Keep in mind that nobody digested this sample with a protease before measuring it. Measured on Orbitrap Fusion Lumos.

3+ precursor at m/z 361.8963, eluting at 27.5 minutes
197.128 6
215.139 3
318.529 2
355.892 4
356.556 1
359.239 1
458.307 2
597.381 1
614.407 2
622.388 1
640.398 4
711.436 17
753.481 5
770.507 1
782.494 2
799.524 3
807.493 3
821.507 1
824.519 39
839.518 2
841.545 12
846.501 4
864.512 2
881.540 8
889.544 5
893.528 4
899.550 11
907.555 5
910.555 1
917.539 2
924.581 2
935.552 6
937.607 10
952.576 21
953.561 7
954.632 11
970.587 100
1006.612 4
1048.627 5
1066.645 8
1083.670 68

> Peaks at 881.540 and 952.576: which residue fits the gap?
The peaks are 71.036 apart, matching alanine (A) with residue mass 71.037.

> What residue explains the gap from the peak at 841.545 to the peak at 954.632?
Delta = 113.087; match: leucine or isoleucine (L/I) (residue mass 113.084).

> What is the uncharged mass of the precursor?
Computed: 1082.667 Da. Method: (m/z − 1.00728) × 3.

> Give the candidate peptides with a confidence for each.
ELARRVRAL 99%

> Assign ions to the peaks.
a2 = 215.139, p-18^3+ = 355.892, y3 = 359.239, y4 = 458.307, y5-17 = 597.381, y5 = 614.407, y6-17 = 753.481, y6 = 770.507, y7-17 = 824.519, y7 = 841.545, b7-17 = 864.512, b7 = 881.540, a8 = 924.581, b8-17 = 935.552, y8-17 = 937.607, b8 = 952.576, y8 = 954.632, p = 1083.670

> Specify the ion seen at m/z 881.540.
m/z 881.540 corresponds to b7, i.e. the first 7 residues (ELARRVR), charge 1+.

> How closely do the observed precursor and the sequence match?
Calculation gives m/z 361.8964, hence an error of -0.2 ppm.

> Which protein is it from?
Small ribosomal subunit protein mS34 (MRPS34, P82930), residues 13 to 21.